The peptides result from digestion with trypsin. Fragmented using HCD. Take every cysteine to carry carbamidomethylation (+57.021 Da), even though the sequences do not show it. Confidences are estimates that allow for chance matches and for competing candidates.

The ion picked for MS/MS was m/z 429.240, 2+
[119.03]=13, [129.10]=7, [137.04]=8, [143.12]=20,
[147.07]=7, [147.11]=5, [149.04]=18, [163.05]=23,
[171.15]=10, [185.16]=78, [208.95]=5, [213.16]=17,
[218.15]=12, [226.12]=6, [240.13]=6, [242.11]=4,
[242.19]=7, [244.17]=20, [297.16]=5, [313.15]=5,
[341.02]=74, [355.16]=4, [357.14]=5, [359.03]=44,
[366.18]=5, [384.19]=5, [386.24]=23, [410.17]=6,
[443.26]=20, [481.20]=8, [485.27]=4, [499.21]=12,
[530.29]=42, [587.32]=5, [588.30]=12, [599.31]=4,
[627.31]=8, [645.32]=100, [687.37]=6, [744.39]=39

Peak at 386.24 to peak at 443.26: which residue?
The residue mass of glycine (G) is 57.02, which matches the gap of 57.02.

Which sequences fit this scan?
IVDSGPAAK
Confidence: 99%

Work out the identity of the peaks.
{"y7": 645.32, "a2": 185.16, "y6": 530.29, "y8": 744.39, "y4": 386.24, "y5": 443.26, "b2": 213.16, "y2": 218.15, "y7-H2O": 627.31, "y1-H2O": 129.10, "int. PAA": 240.13, "int. GPA": 226.12, "y1": 147.11, "int. SGPA": 313.15, "int. GPAA": 297.16, "int. DSGP": 357.14, "int. SGP": 242.11}

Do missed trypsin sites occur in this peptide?
None.